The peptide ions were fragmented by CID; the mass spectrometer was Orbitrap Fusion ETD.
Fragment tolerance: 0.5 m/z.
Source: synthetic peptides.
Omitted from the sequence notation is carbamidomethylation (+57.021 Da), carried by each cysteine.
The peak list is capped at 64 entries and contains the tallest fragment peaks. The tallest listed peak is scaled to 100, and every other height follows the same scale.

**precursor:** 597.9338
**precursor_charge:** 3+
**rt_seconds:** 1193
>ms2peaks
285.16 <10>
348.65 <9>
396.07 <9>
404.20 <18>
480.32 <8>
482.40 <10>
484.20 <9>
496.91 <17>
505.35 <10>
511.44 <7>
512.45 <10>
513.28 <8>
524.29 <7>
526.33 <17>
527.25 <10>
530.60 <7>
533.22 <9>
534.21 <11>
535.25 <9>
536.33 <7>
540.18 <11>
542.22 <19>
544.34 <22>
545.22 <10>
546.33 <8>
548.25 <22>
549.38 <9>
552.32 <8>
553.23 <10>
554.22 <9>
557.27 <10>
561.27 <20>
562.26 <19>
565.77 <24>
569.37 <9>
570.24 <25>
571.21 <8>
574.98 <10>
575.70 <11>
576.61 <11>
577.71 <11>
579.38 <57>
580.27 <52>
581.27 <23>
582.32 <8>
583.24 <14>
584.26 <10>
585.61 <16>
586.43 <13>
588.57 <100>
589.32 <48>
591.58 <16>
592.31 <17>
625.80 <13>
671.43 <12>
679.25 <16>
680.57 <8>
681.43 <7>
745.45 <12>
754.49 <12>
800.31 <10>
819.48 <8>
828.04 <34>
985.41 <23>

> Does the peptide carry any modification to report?
No.

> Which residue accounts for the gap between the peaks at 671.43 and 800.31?
The separation is 128.88, consistent with glutamate (E) at residue mass 129.04.

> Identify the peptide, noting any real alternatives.
HFEQHQGQEEGYFR
Assignment confidence: firm, 99%

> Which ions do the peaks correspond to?
671.43 → y5+
800.31 → y6+
985.41 → y8+
557.27 → y9++
754.49 → y12++
828.04 → y13++
285.16 → b2+
679.25 → b5+
404.20 → b6++
496.91 → b8++
561.27 → b9++
542.22 → y4+ or b4+
552.32 → b9-H2O++ or y13+++
625.80 → y10++ or b10++